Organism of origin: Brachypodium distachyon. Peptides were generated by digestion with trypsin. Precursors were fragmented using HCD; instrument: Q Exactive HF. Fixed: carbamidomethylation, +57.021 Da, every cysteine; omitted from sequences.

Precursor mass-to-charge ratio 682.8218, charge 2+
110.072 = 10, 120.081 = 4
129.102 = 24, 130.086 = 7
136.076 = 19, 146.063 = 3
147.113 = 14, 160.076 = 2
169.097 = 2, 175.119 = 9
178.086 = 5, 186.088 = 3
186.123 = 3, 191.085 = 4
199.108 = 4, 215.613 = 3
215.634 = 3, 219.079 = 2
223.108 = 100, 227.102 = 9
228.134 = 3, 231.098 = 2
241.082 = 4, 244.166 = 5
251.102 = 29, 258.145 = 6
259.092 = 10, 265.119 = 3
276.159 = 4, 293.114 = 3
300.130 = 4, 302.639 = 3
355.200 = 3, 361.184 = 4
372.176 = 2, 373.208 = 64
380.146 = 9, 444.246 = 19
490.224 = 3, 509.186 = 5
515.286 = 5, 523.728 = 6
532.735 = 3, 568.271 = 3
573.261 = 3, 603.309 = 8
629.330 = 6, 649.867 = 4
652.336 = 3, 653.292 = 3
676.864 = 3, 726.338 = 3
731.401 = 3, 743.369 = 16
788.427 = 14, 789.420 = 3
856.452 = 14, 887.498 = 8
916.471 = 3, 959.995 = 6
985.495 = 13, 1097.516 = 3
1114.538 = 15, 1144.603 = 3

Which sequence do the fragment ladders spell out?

Taking the precursor at m/z 682.8218 with its charge of 2+, we get a neutral mass of 1363.629 Da.

The y series is read from the C-terminus and starts from water plus a proton (19.018):
y1 147.113: +128.095 = K
y2 276.159: +129.046 = E
y3 373.208: +97.049 = P
y4 444.246: +71.038 = A
y5 515.286: +71.040 = A
y6 629.330: +114.044 = N
y7 743.369: +114.039 = N
y8 856.452: +113.083 = L/I
y9 985.495: +129.043 = E
y10 1114.538: +129.043 = E
From the final y ion to the whole peptide (MH+): 250.10 = maybe S + Y; order not shown

b ladder as read from the N-terminus, with a proton (1.007) as the base:
b2 251.102: +250.095 = maybe S + Y; order not shown
b3 380.146: +129.044 = E
b4 509.186: +129.040 = E

Together the steps give <gap 250.095>EELNNAAPEK, with each open stretch written as its mass. I and L are not distinguished.

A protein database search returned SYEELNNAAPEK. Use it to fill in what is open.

Gap 250.095 -> SY (250.095)
Whole peptide: calculated 1363.626 Da, measured 1363.629.

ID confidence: 0.99
Fragment matches: y(1)-H2O (129.102) | y(1)-NH3 (130.086) | immonium Y (136.076) | y(1) (147.113) | int AP (169.097) | int NA (186.088) | int PE-CO (199.108) | a(2) (223.108) | int PE (227.102) | int LN (228.134) | int EE-CO (231.098) | int EE-H2O (241.082) | b(2) (251.102) | y(2)-H2O (258.145) | int EE (259.092) | int YE-CO (265.119) | y(2) (276.159) | int YE (293.114) | int NNA (300.130) | y(3)-H2O (355.200) | int EEL (372.176) | y(3) (373.208) | b(3) (380.146) | y(4) (444.246) | b(4) (509.186) | y(5) (515.286) | y(6) (629.330) | y(7)-NH3 (726.338) | y(7) (743.369) | y(8) (856.452) | y(9) (985.495) | y(10)-NH3 (1097.516) | y(10) (1114.538)